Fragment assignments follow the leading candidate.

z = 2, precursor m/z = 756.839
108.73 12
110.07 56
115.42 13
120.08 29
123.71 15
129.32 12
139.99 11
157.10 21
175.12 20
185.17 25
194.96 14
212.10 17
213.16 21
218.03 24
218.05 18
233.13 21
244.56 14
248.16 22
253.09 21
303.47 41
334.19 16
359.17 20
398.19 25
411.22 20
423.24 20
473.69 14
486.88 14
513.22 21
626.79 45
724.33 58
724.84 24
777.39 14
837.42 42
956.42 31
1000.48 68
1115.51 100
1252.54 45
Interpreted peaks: 175.12 (y1 +R); 423.24 (y3 +TF); 724.33 (y6 +GED); 837.42 (y7 +I); 1000.48 (y8 +Y); 1115.51 (y9 +D); 1252.54 (y10 +H); 626.79 (y10(2+)); 398.19 (b3 +M[Oxidation]LH); 513.22 (b4 +D); 334.19 (b3-CH4SO); 233.13 (a2); 253.09 (internal HD); 110.07 (immonium H); 120.08 (immonium F)
Matches:
1. M[Oxidation]LHDYIGEDTFR (probable)
Calculated mass: 1511.6715 Da
Explained intensity: 58%
Bond coverage: 7 of 11
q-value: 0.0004
Residues whose order the peaks leave open: M1-L2, G7-D9, T10-F11

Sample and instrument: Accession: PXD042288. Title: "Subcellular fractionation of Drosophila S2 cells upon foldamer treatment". The sample was sourced from Drosophila melanogaster. The sample: material: cultured cells; medium: Schneider's Drosophila medium; time: 48 h. Proteins were cut into peptides with trypsin. MS/MS on Q Exactive HF, fragmentation by HCD.